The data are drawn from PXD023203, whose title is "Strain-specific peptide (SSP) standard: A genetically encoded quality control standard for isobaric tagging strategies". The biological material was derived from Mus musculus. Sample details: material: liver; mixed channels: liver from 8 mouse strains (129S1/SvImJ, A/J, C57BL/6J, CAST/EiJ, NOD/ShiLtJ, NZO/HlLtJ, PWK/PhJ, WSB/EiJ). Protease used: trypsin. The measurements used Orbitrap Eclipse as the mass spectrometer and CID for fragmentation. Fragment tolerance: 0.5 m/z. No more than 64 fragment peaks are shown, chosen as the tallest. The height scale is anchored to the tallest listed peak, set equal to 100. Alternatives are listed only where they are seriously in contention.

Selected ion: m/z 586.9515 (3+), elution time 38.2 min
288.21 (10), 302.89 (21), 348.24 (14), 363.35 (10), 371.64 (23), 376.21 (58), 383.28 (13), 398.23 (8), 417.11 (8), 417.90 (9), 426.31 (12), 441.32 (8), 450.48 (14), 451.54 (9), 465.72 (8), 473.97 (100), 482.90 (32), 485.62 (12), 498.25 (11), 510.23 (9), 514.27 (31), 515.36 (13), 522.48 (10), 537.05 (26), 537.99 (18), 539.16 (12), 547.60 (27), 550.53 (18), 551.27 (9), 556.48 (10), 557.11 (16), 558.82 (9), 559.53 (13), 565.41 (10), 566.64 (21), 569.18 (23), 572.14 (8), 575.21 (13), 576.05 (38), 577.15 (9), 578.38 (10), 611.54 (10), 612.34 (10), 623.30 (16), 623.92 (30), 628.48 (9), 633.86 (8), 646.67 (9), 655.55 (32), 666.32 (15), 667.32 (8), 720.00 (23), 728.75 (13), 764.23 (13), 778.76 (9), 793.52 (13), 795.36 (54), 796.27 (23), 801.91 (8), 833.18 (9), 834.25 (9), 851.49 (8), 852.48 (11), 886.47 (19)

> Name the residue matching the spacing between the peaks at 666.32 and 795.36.
Measured gap 129.04 versus residue mass 129.04: a match to glutamate (E).

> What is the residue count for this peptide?
The peptide is 12 residues long.

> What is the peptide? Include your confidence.
[TMTpro]-NANC[Carbamidomethyl]SIEESFQR
Chance of being right: 99%
Runners-up: -

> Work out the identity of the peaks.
{"473.97": "b(6)-H2O 2+", "795.36": "y(6)", "482.90": "b(6) 2+", "655.55": "b(9) 2+", "547.60": "b(7) 2+", "796.27": "y(6) 13C", "666.32": "y(5)", "764.23": "b(4)", "498.25": "y(8) 2+", "578.38": "y(9) 2+", "398.23": "y(6) 2+", "851.49": "b(5)", "667.32": "y(5) 13C"}

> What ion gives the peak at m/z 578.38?
The annotation at m/z 578.38 is y(9) 2+, which stands for the last 9 residues (CSIEESFQR), charge 2+.

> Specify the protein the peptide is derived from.
Hydroxymethylglutaryl-CoA lyase, mitochondrial (Hmgcl, P38060), residues 138 to 149.

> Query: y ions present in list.
y5, y6, y8 and y9.